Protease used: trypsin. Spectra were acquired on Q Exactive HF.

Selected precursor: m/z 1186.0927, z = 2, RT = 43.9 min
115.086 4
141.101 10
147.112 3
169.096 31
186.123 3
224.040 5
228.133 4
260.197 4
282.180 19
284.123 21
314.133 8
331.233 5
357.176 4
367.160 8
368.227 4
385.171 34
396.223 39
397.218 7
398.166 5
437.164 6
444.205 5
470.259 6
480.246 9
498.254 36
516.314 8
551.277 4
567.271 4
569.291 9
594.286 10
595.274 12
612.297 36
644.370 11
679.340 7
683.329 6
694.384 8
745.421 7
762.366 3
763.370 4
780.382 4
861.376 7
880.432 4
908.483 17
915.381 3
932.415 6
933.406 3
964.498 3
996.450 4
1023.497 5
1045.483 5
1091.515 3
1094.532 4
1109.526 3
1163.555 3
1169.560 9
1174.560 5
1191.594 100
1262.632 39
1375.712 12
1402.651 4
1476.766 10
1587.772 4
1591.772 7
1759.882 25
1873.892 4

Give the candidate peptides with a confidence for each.
TDPALNPADTLAPADYTGANAALK (confidence 0.99)

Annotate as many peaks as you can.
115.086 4 none
141.101 10 int(PA-28)
147.112 3 y1
169.096 31 int(PA)
186.123 3 none
224.040 5 none
228.133 4 int(LN)
260.197 4 y2
282.180 19 int(PAL)
284.123 21 int(DPA)
314.133 8 b3
331.233 5 y3
357.176 4 a4
367.160 8 b4-18
368.227 4 none
385.171 34 b4
396.223 39 int(PALN)
397.218 7 none
398.166 5 int(NPAD)
437.164 6 int(DYTG)
444.205 5 none
470.259 6 a5
480.246 9 b5-18
498.254 36 b5
516.314 8 y5
551.277 4 none
567.271 4 none
569.291 9 int(PADTLA)
594.286 10 b6-18
595.274 12 b6-17
612.297 36 b6
644.370 11 y7
679.340 7 none
683.329 6 none
694.384 8 none
745.421 7 y8
762.366 3 b8-18
763.370 4 b8-17
780.382 4 b8
861.376 7 none
880.432 4 y18^2
908.483 17 y9
915.381 3 none
932.415 6 none
933.406 3 none
964.498 3 none
996.450 4 b10
1023.497 5 y10
1045.483 5 none
1091.515 3 none
1094.532 4 y11
1109.526 3 b11
1163.555 3 b12-17
1169.560 9 none
1174.560 5 y12-17
1191.594 100 y12
1262.632 39 y13
1375.712 12 y14
1402.651 4 none
1476.766 10 y15
1587.772 4 none
1591.772 7 y16
1759.882 25 y18
1873.892 4 y19

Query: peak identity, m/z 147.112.
m/z 147.112 is identified as y1, representing the last residue (K), charge 1+.